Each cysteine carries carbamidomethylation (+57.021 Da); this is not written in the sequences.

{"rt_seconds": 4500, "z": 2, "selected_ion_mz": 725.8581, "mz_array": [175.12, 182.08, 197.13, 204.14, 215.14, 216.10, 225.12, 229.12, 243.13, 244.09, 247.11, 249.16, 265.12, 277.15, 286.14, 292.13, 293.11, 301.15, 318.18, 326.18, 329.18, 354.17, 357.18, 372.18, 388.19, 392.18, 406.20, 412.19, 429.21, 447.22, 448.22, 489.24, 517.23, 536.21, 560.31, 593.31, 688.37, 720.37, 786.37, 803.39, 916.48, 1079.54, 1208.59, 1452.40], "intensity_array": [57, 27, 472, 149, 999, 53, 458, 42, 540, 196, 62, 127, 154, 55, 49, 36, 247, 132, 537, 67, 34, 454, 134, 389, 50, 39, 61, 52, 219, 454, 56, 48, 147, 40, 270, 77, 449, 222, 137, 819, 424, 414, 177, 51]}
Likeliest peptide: ELEYLDGAIENGK [99%]
Chemical formula: C63H99N15O24
Calculated monoisotopic mass: 1449.6987 Da
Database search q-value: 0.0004
Precursor neutral mass: 1449.702 Da
Order not shown by the fragments: E1-L2, G7-A8, G12-K13
Annotated peaks: {"204.14": "y(2)", "215.14": "a(2)", "216.10": "int EN-28", "225.12": "b(2)-18", "229.12": "int LD", "243.13": "b(2)", "244.09": "int EN", "249.16": "int YL-28", "265.12": "int EY-28", "277.15": "int YL", "286.14": "int LDG", "293.11": "int EY", "301.15": "y(3)-17", "318.18": "y(3)", "354.17": "b(3)-18", "357.18": "int IEN", "372.18": "b(3)", "388.19": "int LEY-18", "392.18": "int YLD", "406.20": "int LEY", "429.21": "y(4)-18", "447.22": "y(4)", "517.23": "b(4)-18", "560.31": "y(5)", "688.37": "y(7)", "786.37": "y(8)-17", "803.39": "y(8)", "916.48": "y(9)", "1079.54": "y(10)", "1208.59": "y(11)"}

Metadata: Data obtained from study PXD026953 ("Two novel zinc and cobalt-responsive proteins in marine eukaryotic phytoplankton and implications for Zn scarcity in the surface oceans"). Conditions of this sample: organism: Thalassiosira pseudonana; strain: CCMP1335; material: whole cells; treatment: cobalt added (no zinc); time: log phase; medium: EDTA-buffered trace metal seawater medium. The enzyme used for digestion was trypsin. The mass spectrometer was Q Exactive.